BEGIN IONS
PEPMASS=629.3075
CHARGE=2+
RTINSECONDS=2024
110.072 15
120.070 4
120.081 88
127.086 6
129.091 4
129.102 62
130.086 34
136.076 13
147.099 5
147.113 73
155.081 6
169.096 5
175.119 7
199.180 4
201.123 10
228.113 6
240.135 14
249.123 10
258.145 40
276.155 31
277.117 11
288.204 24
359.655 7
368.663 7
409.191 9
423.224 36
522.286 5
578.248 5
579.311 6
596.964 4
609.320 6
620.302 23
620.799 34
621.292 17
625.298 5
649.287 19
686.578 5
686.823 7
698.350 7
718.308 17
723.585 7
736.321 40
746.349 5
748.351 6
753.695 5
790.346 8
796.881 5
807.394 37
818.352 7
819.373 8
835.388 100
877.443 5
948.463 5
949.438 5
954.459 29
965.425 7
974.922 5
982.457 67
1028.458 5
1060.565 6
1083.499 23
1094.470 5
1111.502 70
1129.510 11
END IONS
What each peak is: 835.388 is b7; 120.081 is F immonium; 147.113 is y1; 1111.502 is b9; 982.457 is b8; 129.102 is y1-H2O; 736.321 is b6; 258.145 is y2-H2O; 807.394 is a7; 423.224 is y3; 130.086 is y1-NH3; 620.799 is precursor-NH3++; 276.155 is y2; 954.459 is a8; 1083.499 is y9-H2O; 620.302 is precursor-H2O++; 649.287 is b5; 718.308 is b6-H2O; 621.292 is a5; 277.117 is internal FE; 249.123 is internal FE-CO; 409.191 is b7-H2O++; 368.663 is b6++; 965.425 is b8-NH3; 359.655 is b6-H2O++; 609.320 is y5; 578.248 is b4; 1094.470 is b9-NH3
Interpretation: RNC(+57.02)FASVFEK (0.99)
Modified residues: carbamidomethylation on C3
Elemental formula: C55H84N16O16S
Theoretical neutral mass: 1256.5972 Da
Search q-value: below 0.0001
Source protein: Actin-related protein 2/3 complex subunit 2 (Arpc2, Q9CVB6)
Organism: Mus musculus

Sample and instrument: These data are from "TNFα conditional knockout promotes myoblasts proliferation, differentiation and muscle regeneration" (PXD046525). Derived from Mus musculus. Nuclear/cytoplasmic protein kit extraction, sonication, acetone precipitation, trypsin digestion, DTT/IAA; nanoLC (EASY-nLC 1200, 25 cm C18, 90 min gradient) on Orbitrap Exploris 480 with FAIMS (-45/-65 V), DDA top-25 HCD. Recorded for this sample: material: primary myoblasts; genotype: floxed control (Tnf flox); time: 2 days differentiation; extract: nuclear protein fraction. The digesting enzyme was trypsin. Note that the data were acquired on Orbitrap Exploris 480 with HCD fragmentation.